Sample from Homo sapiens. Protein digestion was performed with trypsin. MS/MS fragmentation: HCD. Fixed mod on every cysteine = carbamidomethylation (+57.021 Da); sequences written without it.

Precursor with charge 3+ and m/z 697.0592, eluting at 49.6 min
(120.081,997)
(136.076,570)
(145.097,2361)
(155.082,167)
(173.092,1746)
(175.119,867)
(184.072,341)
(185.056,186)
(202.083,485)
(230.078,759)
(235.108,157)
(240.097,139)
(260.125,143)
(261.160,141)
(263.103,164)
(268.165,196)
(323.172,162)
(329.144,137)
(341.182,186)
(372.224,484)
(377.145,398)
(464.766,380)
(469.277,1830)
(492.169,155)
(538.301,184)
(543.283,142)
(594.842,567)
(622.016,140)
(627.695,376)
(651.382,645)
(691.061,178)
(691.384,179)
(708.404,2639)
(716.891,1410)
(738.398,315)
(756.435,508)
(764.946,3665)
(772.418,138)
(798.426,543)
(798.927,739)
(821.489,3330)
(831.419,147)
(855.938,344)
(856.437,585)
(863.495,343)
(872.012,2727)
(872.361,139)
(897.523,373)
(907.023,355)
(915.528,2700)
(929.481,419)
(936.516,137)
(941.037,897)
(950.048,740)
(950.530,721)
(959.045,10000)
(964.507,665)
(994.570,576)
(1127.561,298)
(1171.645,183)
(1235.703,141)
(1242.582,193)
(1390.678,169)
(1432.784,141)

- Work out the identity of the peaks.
  175.119	y1 +R
772.418	y6
464.766	y7²⁺ +R
538.301	y8²⁺ +F
594.842	y9²⁺ +L
651.382	y10²⁺ +I
708.404	y11²⁺ +N
764.946	y12²⁺ +L
821.489	y13²⁺ +L
872.012	y14²⁺ +T
915.528	y15²⁺ +S
959.045	y16²⁺ +S
994.570	y17²⁺ +A
173.092	b2 +TA
260.125	b3 +S
1171.645	y9-NH3
756.435	y12-NH3²⁺
863.495	y14-NH3²⁺
907.023	y15-NH3²⁺
950.048	y16-H2O²⁺
950.530	y16-NH3²⁺
155.082	b2-H2O
329.144	b4-H2O
543.283	b6-H2O
145.097	a2
691.061	parent-H2O³⁺
691.384	parent-NH3³⁺
261.160	int(LF)
120.081	imm. F

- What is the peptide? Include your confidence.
  TASSTLLNILFRFGQKHR
Probability: 99%